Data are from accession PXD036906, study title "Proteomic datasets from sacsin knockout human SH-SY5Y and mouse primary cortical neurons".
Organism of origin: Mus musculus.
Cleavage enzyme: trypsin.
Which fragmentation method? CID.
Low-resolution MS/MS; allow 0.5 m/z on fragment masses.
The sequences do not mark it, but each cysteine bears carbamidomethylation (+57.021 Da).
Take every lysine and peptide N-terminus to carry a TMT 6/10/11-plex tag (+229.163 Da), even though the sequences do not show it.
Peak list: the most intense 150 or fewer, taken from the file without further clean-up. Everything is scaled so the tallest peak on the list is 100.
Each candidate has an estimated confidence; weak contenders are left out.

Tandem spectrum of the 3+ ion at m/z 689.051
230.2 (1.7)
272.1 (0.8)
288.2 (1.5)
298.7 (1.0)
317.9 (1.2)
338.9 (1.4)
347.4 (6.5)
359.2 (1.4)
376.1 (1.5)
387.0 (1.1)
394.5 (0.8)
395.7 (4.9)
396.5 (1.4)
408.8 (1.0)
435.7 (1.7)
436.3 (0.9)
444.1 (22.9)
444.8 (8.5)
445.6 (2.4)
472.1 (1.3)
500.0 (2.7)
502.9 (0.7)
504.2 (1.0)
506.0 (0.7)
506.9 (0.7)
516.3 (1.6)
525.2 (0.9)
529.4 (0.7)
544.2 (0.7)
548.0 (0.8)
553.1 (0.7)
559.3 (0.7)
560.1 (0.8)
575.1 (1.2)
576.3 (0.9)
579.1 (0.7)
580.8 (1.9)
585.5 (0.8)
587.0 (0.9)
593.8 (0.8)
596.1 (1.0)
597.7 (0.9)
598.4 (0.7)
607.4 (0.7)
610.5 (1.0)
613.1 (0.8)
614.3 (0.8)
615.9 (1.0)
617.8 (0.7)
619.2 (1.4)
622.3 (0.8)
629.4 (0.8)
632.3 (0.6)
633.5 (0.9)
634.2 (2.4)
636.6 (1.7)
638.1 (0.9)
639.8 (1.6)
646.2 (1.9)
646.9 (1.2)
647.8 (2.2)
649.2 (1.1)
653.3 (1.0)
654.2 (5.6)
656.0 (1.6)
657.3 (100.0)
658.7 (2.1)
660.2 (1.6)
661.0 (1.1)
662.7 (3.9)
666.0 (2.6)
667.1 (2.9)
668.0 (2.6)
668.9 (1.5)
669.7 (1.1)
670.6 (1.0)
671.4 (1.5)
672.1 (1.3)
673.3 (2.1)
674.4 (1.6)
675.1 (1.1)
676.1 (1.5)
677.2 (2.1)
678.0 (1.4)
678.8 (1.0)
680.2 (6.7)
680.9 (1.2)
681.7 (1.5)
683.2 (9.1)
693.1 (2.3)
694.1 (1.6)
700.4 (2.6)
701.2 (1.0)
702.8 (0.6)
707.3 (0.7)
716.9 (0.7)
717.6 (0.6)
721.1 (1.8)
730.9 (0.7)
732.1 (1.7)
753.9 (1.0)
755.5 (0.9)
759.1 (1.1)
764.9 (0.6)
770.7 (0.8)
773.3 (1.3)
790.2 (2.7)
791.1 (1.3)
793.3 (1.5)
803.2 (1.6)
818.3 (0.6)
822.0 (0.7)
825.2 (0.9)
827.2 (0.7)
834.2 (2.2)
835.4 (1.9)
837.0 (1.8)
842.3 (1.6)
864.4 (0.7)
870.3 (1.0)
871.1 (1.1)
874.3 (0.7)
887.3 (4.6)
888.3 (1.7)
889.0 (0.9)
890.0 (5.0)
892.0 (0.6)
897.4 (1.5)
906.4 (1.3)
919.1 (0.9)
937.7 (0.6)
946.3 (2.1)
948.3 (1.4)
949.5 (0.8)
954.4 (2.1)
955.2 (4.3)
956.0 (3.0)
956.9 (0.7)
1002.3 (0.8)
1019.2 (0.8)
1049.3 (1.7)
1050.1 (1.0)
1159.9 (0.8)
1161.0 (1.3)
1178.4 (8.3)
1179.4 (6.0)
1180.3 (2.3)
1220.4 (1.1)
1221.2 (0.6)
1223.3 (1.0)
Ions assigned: y6 = 693.1, y7 = 790.2, y7++ = 395.7, y8 = 887.3, y8++ = 444.1, b3 = 634.2, b5 = 834.2, b9 = 1178.4, b16++ = 946.3, parent-H2O+++ = 683.2, y7 isotope = 791.1, y8 isotope = 888.3, b9 isotope = 1179.4
Candidates, best first:
- YLQSLGGTEPPPPARPR [99%]
PTMs: only the fixed ones | Formula: C90[13C]4H150N25[15N]O26 | Calculated mass: 2064.1319 Da | Share of listed intensity explained: 19% | Cleavages seen: 6 of 16 | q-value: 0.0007 | Neutral mass: 2064.131 Da